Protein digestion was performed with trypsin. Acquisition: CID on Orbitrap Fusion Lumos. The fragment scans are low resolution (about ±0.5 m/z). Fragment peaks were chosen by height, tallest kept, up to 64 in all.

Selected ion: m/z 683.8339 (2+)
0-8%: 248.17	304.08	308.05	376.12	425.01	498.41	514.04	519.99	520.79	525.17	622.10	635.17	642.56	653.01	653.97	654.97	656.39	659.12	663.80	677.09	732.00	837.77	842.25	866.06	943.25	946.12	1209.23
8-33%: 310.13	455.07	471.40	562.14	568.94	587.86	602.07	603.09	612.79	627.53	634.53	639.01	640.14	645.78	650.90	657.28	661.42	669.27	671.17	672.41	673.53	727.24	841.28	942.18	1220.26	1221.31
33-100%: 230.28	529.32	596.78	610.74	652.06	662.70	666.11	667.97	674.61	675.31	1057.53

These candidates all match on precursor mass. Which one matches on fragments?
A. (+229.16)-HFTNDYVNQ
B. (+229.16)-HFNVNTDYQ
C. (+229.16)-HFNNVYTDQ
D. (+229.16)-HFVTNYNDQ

B

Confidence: probable
Fragment ions: 310.13 = y(2); 425.01 = y(3); 514.04 = b(2); 529.32 = b(7)^2; 610.74 = b(8)^2; 622.10 = y(5)-H2O; 640.14 = y(5); 674.61 = p-H2O^2; 727.24 = b(4); 841.28 = b(5); 842.25 = b(5) M+1; 942.18 = b(6); 943.25 = b(6) M+1; 1057.53 = b(7); 1220.26 = b(8); 1221.31 = b(8) M+1